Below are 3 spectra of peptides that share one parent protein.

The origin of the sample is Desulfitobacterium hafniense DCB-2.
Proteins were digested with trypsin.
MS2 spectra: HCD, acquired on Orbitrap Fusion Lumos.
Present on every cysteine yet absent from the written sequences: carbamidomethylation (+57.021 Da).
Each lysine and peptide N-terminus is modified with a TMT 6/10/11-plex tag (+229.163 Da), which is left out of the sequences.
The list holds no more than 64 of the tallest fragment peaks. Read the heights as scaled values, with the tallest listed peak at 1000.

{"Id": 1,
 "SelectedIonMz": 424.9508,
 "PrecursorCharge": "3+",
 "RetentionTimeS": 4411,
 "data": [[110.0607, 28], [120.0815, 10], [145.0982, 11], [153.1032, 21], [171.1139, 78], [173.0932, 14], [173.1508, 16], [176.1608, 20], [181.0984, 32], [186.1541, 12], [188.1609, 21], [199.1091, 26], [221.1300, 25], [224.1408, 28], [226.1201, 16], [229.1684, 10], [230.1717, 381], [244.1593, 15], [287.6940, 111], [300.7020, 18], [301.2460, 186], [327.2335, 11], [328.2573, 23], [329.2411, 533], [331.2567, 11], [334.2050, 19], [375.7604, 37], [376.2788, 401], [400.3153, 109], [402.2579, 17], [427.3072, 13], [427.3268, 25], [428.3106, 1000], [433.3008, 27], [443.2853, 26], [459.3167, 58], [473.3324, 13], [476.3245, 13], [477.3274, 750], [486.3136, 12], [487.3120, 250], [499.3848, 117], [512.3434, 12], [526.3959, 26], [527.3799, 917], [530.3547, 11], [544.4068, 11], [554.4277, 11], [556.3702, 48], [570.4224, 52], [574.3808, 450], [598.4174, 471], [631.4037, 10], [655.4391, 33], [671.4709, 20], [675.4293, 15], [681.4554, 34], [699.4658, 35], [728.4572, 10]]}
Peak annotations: 376.2788: y1 +K | 477.3274: y2 +T | 574.3808: y3 +P | 287.6940: y3 2+ | 675.4293: y4 +T | 329.2411: b1 +V | 428.3106: b2 +V | 527.3799: b3 +V | 598.4174: b4 +A | 699.4658: b5 +T | 459.3167: y2-H2O | 556.3702: y3-H2O | 728.4572: y5-H2O | 681.4554: b5-H2O | 301.2460: a1 | 400.3153: a2 | 499.3848: a3 | 570.4224: a4 | 671.4709: a5 | 145.0982: int(AT-CO) | 171.1139: int(VA) | 173.0932: int(AT) | 181.0984: int(TP-H2O) | 199.1091: int(TP) | 230.1717: tag ion
Best candidate: VVVATPTK
ID confidence: 99%

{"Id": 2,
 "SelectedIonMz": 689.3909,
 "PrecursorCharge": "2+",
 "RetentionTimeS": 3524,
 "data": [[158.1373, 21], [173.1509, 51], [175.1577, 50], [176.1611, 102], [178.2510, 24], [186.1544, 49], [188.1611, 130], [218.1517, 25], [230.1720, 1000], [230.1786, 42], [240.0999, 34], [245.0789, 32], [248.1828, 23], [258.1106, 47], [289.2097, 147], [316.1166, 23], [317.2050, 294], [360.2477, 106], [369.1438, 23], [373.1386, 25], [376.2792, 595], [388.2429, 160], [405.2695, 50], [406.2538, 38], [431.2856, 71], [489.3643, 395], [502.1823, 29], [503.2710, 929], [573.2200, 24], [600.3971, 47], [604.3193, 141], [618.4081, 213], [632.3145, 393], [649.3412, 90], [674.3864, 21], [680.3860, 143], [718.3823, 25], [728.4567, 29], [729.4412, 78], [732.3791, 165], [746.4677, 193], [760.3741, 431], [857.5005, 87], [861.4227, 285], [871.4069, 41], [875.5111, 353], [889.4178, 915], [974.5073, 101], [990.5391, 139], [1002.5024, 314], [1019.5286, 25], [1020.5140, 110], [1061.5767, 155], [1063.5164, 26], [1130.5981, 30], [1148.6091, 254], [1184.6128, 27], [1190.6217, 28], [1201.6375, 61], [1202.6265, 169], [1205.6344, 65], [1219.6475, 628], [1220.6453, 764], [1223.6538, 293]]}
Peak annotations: 376.2792: y1 +K | 489.3643: y2 +I | 618.4081: y3 +E | 746.4677: y4 +Q | 875.5111: y5 +E | 990.5391: y6 +D | 1061.5767: y7 +A | 317.2050: b1 +S | 388.2429: b2 +A | 503.2710: b3 +D | 632.3145: b4 +E | 760.3741: b5 +Q | 889.4178: b6 +E | 1002.5024: b7 +I | 600.3971: y3-H2O | 728.4567: y4-H2O | 729.4412: y4-NH3 | 857.5005: y5-H2O | 871.4069: b6-H2O | 289.2097: a1 | 360.2477: a2 | 604.3193: a4 | 732.3791: a5 | 861.4227: a6 | 974.5073: a7 | 680.3860: precursor-H2O 2+ | 240.0999: int(EQ-H2O) | 245.0789: int(DE) | 258.1106: int(EQ) | 316.1166: int(ADE) | 373.1386: int(DEQ) | 502.1823: int(DEQE) | 230.1720: tag ion
Best candidate: SADEQEIK
ID confidence: 99%

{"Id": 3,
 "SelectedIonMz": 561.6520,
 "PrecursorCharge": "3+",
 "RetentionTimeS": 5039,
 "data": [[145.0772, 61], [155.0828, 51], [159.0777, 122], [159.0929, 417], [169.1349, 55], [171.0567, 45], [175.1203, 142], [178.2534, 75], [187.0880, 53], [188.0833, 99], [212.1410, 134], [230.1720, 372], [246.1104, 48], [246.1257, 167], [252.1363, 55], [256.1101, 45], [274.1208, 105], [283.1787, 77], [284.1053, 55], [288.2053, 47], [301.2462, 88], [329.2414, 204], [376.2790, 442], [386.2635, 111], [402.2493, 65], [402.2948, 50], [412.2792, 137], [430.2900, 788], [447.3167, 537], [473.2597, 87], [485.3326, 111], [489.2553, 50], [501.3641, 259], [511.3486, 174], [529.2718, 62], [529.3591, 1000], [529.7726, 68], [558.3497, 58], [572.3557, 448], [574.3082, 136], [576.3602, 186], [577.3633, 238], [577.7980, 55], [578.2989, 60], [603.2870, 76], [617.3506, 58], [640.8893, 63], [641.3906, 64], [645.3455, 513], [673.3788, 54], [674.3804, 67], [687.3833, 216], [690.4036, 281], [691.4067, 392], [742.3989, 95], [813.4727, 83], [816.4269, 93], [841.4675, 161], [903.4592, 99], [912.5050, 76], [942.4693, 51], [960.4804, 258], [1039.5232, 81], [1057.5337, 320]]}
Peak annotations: 175.1203: y1 +R | 288.2053: y2 +L | 402.2493: y3 +N | 572.3557: y5 +GL | 687.3833: y6 +D | 816.4269: y7 +E | 903.4592: y8 +S | 960.4804: y9 +G | 1057.5337: y10 +P | 529.2718: y10 2+ | 577.7980: y11 2+ +P | 329.2414: b1 +V | 430.2900: b2 +T | 529.3591: b3 +V | 942.4693: y9-H2O | 1039.5232: y10-H2O | 412.2792: b2-H2O | 511.3486: b3-H2O | 301.2462: a1 | 402.2948: a2 | 501.3641: a3 | 155.0828: int(PG) | 252.1363: int(PPG) | 230.1720: tag ion | 529.7726: y10 2+ iso1 | 578.2989: y11 2+ iso1
Best candidate: VTVPPGSEDGLNLR
ID confidence: 99%

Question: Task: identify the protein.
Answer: Chaperone protein DnaJ (dnaJ, B8FUN3).

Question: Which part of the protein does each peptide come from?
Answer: SADEQEIK (14-21), VTVPPGSEDGLNLR (218-231), VVVATPTK (329-336).

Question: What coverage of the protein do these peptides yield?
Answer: The covered part amounts to 30 of 377 residues (8%).